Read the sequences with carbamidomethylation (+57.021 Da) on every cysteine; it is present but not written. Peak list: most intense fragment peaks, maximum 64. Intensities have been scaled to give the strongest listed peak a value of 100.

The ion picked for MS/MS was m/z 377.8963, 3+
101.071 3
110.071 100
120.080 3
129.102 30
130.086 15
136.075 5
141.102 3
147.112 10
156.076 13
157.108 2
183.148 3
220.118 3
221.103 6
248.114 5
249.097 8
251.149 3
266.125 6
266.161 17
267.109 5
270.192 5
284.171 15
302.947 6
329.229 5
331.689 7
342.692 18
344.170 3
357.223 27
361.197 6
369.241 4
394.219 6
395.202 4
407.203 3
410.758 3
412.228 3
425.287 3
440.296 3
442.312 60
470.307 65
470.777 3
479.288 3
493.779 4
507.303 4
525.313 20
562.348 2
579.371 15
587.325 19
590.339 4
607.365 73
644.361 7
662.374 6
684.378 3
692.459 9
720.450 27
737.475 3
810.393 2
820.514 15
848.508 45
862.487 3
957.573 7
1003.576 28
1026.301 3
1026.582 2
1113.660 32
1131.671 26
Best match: RLSIHLQHK - almost certain, 99%
Matched intensity: 74% | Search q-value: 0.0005 | Protein: Condensin-2 complex subunit G2 (NCAPG2, Q86XI2) | Residues whose order the peaks leave open: R1-L2
Assignments: 101.071 (imm(Q)); 110.071 (imm(H)); 129.102 (y(1)-H2O); 130.086 (y(1)-NH3); 147.112 (y(1)); 251.149 (internal IH); 266.125 (internal QH); 266.161 (y(2)-H2O); 270.192 (b(2)); 284.171 (y(2)); 329.229 (a(3)); 331.689 (y(5)^2); 357.223 (b(3)); 394.219 (y(3)-H2O); 395.202 (y(3)-NH3); 412.228 (y(3)); 442.312 (a(4)); 470.307 (b(4)); 479.288 (y(8)-H2O^2); 507.303 (y(4)-H2O); 525.313 (y(4)); 579.371 (a(5)); 590.339 (b(5)-NH3); 607.365 (b(5)); 662.374 (y(5)); 692.459 (a(6)); 720.450 (b(6)); 820.514 (a(7)); 848.508 (b(7)); 862.487 (y(7)); 1131.671 (prec)

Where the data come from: The sample was obtained from Homo sapiens. Detergent lysis, W6/32 anti-HLA class I immunoprecipitation, acid elution, reversed-phase prefractionation pooled into two fractions (odd/even), nano-UPLC-MS/MS on Orbitrap Fusion Lumos, unspecific cleavage, label-free. The workflow contained no protease digestion step. Spectrometer: Orbitrap Fusion Lumos.